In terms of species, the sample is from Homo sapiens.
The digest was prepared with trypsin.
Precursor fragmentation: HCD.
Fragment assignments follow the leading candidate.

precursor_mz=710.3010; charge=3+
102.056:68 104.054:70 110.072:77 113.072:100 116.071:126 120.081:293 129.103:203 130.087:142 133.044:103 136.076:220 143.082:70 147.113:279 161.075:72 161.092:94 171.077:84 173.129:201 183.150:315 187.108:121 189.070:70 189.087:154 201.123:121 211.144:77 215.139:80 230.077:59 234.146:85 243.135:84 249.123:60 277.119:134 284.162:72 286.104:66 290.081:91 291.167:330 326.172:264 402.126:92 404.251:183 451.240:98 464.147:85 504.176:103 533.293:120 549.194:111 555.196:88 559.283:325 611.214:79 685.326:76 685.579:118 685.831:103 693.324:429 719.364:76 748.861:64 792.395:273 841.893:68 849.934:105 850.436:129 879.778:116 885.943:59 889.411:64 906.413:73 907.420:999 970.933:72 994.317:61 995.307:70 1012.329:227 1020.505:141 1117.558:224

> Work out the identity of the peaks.
y1+ 147.113
y2+ 234.146
y3+ 291.167
y4+ 404.251
y5+ 533.293
y6+ 693.324
y7+ 792.395
y8+ 907.420
y9+ 1020.505
y10+ 1117.558
y10++ 559.283
b2+ 189.087
b4+ 464.147
b5+ 611.214
b9+ 1012.329
y1-H2O+ 129.103
y1-NH3+ 130.087
y8-H2O+ 889.411
b2-H2O+ 171.077
b3-H2O+ 286.104
b9-H2O+ 994.317
b9-NH3+ 995.307
a2+ 161.092
int PI-CO 183.150
int PI 211.144
int EI-CO 215.139
int DN 230.077
int EI 243.135
int C[Carbamidomethyl]E 290.081
int DPI 326.172
int GDND 402.126
int DVC[Carbamidomethyl]E 504.176
imm E 102.056
imm F 120.081
imm C(cam) 133.044

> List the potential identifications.
STN[Deamidated]C[Carbamidomethyl]FGDNDPIDVC[Carbamidomethyl]EIGSK, probability 99%

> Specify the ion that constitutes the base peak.
That's y8+ at m/z 907.420, in other words the last 8 residues (DVCEIGSK), charge 1+.

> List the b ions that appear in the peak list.
b2, b4, b5 and b9.

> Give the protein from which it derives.
Inorganic pyrophosphatase 2, mitochondrial (PPA2, Q9H2U2), residues 158 to 176.

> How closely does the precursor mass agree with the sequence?
The calculated m/z comes out at 710.2981, for an error of +4.1 ppm.